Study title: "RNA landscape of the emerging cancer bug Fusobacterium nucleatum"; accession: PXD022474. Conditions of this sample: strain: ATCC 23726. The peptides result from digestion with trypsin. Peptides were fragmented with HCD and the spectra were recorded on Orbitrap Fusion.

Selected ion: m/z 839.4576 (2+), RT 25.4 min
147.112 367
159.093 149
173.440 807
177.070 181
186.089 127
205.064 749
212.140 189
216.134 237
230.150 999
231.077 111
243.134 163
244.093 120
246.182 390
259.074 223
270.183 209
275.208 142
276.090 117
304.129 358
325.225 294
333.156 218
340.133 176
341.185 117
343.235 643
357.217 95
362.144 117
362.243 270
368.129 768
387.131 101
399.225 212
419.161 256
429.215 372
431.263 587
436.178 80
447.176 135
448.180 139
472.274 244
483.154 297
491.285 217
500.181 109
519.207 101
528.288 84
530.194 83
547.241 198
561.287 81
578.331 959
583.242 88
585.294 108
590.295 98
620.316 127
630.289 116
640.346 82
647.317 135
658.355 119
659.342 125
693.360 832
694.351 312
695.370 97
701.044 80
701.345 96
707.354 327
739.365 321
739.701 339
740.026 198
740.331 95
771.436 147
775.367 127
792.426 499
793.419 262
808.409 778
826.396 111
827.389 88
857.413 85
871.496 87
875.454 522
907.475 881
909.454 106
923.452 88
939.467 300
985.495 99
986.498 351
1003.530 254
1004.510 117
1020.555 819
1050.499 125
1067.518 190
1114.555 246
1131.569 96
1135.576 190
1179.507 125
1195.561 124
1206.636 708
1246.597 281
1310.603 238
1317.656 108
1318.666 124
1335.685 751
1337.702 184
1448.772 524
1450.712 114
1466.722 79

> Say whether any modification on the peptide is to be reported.
No.

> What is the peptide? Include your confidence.
TKIEWLVTSEESKK
Match probability: 99%
Other possibilities: nothing close

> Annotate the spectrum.
147.112 (y(1)); 159.093 (Imm-W); 212.140 (b(2)-H2O); 230.150 (b(2)); 275.208 (y(2)); 325.225 (b(3)-H2O); 343.235 (b(3)); 362.243 (y(3)); 429.215 (internal-IEW); 447.176 (internal-TSEE); 472.274 (b(4)); 491.285 (y(4)); 620.316 (y(5)); 640.346 (b(5)-H2O); 658.355 (b(5)); 659.342 (y(11)-H2O 2+); 693.360 (b(12)-H2O 2+); 707.354 (y(6)); 771.436 (b(6)); 808.409 (y(7)); 907.475 (y(8)); 1003.530 (y(9)-NH3); 1020.555 (y(9)); 1206.636 (y(10)); 1317.656 (y(11)-H2O); 1318.666 (y(11)-NH3); 1335.685 (y(11)); 1448.772 (y(12))
Probable co-eluting peptide: M(ox)GYDQQM(ox)VDFGQVK, charge 2, m/z 839.37; its peaks: 205.064 (b(2)); 246.182 (y(2)); 368.129 (b(3)); 431.263 (y(4)); 483.154 (b(4)); 578.331 (y(5)); 792.426 (y(7)); 939.467 (y(8)); 1067.518 (y(9)); 1310.603 (y(11))